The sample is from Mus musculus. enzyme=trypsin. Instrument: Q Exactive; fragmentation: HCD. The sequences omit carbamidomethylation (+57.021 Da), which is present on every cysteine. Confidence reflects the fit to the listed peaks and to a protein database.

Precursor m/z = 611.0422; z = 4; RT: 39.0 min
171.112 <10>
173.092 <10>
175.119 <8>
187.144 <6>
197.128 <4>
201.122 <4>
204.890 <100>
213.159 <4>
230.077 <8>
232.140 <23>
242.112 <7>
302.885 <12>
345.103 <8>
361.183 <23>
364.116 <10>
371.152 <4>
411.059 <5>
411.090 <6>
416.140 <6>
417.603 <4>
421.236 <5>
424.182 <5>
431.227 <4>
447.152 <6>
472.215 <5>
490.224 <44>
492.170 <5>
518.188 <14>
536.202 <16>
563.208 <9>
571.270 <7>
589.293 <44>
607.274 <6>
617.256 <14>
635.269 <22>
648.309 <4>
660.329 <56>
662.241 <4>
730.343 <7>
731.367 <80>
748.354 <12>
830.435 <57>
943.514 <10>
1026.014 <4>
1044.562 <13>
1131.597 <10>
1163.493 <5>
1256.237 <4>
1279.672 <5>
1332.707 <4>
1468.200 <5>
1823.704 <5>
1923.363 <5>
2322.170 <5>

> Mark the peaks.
{"175.119": "y_1 +R", "232.140": "y_2 +G", "361.183": "y_3 +E", "490.224": "y_4 +E", "589.293": "y_5 +V", "660.329": "y_6 +A", "731.367": "y_7 +A", "830.435": "y_8 +V", "943.514": "y_9 +I", "1044.562": "y_10 +T", "1131.597": "y_11 +S", "173.092": "b_2 +TA", "536.202": "b_5 +SEM(ox)", "635.269": "b_6 +V", "748.354": "b_7 +L", "1163.493": "b_11", "472.215": "y_4-H2O", "242.112": "b_3-H2O", "371.152": "b_4-H2O", "518.188": "b_5-H2O", "571.270": "b_6-CH4SO", "617.256": "b_6-H2O", "730.343": "b_7-H2O", "607.274": "a_6", "171.112": "internal-VA", "213.159": "internal-VL", "230.077": "internal-DN", "345.103": "internal-DDN", "364.116": "internal-SEM(ox)", "416.140": "internal-ADDN", "492.170": "internal-DDNF"}

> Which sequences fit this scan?
TASEM(ox)VLADDNFSTIVAAVEEGR, 99%